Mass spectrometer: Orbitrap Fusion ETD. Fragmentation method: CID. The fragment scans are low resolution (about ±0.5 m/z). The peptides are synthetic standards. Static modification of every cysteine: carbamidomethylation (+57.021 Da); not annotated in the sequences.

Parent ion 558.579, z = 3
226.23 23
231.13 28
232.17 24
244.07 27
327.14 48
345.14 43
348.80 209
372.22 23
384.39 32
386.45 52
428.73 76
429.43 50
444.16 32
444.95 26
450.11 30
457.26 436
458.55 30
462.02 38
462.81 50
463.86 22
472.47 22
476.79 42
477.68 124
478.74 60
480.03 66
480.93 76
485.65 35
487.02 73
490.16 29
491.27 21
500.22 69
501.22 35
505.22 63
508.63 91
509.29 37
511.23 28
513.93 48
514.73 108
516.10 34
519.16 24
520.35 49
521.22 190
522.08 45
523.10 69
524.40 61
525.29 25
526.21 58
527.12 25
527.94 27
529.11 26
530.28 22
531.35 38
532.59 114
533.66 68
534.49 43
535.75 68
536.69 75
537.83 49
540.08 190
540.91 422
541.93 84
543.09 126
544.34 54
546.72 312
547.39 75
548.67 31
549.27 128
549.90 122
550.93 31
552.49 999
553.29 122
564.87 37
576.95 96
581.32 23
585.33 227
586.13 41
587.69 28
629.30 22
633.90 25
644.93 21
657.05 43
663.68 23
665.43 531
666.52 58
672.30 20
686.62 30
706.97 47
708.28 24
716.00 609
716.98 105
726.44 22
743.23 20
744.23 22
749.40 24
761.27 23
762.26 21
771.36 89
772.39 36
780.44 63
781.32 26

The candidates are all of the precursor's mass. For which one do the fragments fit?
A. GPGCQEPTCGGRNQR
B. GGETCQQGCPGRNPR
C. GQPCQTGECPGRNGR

Answer: B

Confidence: 0.99
Fragment matches:
| m/z | ion |
|---|---|
| 348.80 | y6++ |
| 457.26 | y8++ +GC |
| 521.22 | y9++ +Q |
| 585.33 | y10++ +Q |
| 665.43 | y11++ +C |
| 716.00 | y12++ +T |
| 477.68 | y12+++ |
| 244.07 | b3 +GGE |
| 345.14 | b4 +T |
| 505.22 | b5 +C |
| 761.27 | b7 +QQ |
| 771.36 | y13-H2O++ |
| 743.23 | b7-H2O |
| 552.49 | prec-H2O+++ |